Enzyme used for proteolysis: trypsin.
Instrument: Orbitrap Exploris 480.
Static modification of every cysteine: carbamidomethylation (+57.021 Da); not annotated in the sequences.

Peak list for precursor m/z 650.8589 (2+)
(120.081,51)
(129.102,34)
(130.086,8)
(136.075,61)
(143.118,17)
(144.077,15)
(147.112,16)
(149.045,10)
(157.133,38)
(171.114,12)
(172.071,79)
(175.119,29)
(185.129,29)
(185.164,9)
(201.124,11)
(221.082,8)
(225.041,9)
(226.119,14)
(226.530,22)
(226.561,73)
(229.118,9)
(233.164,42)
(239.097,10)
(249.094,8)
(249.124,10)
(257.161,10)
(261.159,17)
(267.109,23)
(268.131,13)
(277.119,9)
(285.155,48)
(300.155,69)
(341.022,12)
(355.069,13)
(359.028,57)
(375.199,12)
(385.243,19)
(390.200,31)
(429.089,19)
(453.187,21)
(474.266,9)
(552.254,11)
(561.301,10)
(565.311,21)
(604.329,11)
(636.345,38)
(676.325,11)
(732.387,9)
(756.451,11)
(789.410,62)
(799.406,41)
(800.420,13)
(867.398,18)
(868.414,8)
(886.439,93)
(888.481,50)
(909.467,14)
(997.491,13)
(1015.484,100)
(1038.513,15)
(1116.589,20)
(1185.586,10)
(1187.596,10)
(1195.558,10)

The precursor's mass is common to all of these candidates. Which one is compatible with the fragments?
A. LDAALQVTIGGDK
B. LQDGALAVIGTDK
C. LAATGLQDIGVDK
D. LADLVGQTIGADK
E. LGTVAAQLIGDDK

LADLVGQTIGADK, candidate D. How many b and y ions match? 3 for A, 1 for B, 3 for C, 9 for D and 2 for E.

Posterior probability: 99%
Fragment matches: y1-H2O = 129.102, y1-NH3 = 130.086, y1 = 147.112, a2 = 157.133, b2 = 185.129, b3 = 300.155, y4 = 390.200, y6 = 604.329, y7 = 732.387, y8 = 789.410, y9 = 888.481, y11 = 1116.589
Probably mixed in: NGLESYAYNLR [z=2] - b2 = 172.071, y1 = 175.119, b3 = 285.155, y4 = 565.311, y5 = 636.345, y6 = 799.406, y7 = 886.439, y8 = 1015.484, y10 = 1185.586